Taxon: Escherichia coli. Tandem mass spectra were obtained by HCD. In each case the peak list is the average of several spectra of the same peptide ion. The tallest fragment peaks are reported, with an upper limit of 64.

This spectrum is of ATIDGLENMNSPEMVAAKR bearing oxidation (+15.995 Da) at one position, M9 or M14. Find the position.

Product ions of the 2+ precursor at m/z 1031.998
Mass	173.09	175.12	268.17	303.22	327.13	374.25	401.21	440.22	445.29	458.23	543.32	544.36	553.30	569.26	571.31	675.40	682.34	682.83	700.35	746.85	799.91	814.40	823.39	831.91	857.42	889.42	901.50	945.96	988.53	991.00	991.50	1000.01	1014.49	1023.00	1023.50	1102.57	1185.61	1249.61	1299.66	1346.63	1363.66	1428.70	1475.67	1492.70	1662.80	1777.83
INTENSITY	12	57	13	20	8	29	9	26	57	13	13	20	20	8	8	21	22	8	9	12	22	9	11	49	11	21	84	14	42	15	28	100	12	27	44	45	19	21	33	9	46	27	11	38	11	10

M9, not M14, is consistent with y8 at 901.50, y9 at 988.53 and y10 at 1102.57. ATIDGLENM[+15.9949]NSPEMVAAKR, with M9 as the site.

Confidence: high
Annotation:
- b2, 173.09
- y1, 175.12
- b3-H2O, 268.17
- y2, 303.22
- y3, 374.25
- b4, 401.21
- b5-H2O, 440.22
- y4, 445.29
- b5, 458.23
- a6, 543.32
- y5, 544.36
- b6-H2O, 553.30
- b6, 571.31
- y6, 675.40
- b7, 700.35
- y13 2+, 746.85
- y15-CH4SO 2+, 799.91
- b8, 814.40
- y15-NH3 2+, 823.39
- y15 2+, 831.91
- y16-CH4SO 2+, 857.42
- y16 2+, 889.42
- y8, 901.50
- y17 2+, 945.96
- y9, 988.53
- p-CH4SO 2+, 1000.01
- p-H2O 2+, 1023.00
- p-NH3 2+, 1023.50
- y10, 1102.57
- y11-CH4SO, 1185.61
- y11, 1249.61
- y12-CH4SO, 1299.66
- y12-NH3, 1346.63
- y12, 1363.66
- y13-CH4SO, 1428.70
- y13-NH3, 1475.67
- y13, 1492.70
- y15, 1662.80
- y16, 1777.83